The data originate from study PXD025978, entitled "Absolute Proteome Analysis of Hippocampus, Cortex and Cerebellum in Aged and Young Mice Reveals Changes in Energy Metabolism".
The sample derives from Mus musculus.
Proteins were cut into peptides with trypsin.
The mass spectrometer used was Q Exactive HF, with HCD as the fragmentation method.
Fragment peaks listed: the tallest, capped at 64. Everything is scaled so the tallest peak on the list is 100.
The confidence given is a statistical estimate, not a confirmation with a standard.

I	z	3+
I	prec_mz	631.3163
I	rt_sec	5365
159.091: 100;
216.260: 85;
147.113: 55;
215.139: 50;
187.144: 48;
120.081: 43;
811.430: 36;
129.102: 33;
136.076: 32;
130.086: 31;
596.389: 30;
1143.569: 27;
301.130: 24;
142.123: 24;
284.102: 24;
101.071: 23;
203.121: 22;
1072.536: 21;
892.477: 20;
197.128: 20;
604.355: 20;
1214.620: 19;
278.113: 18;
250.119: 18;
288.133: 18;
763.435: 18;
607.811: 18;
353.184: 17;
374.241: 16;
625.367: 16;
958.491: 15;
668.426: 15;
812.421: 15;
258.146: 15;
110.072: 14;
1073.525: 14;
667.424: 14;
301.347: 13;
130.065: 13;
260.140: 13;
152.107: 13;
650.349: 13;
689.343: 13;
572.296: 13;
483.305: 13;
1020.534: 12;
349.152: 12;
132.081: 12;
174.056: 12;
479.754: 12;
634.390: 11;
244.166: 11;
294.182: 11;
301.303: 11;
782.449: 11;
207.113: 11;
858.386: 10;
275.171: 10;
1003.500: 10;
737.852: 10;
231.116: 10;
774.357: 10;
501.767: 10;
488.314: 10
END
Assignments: 110.072 immonium H, 120.081 immonium F, 129.102 y1-H2O, 130.086 y1-NH3, 136.076 immonium Y, 147.113 y1, 159.091 immonium W, 187.144 y3^2, 197.128 b2-H2O, 215.139 b2, 250.119 int NY-CO, 260.140 int TW-CO, 278.113 int NY, 288.133 int TW, 301.130 int WN, 349.152 int NYA, 479.754 y8^2, 572.296 y10^2, 607.811 y11^2, 625.367 y5, 689.343 y12^2, 737.852 y13-NH3^2, 811.430 y7, 958.491 y8, 1072.536 y9, 1143.569 y10, 1214.620 y11
Proposed sequence: LTWNYAANFGEHDLLK
Assignment confidence: 0.99
Modifications: none | Formula: C88H126N22O25 | Calculated mass: 1890.9264 Da | Precursor error: +0.3 ppm | Cleavages seen: 10 of 15 | Protein match: Intermembrane lipid transfer protein VPS13C (Vps13c, Q8BX70) | Protein positions: 3015-3030 | Organism: Mus musculus | Order taken from the database: L1-T2, W3-N4, G10-E11, H12-D13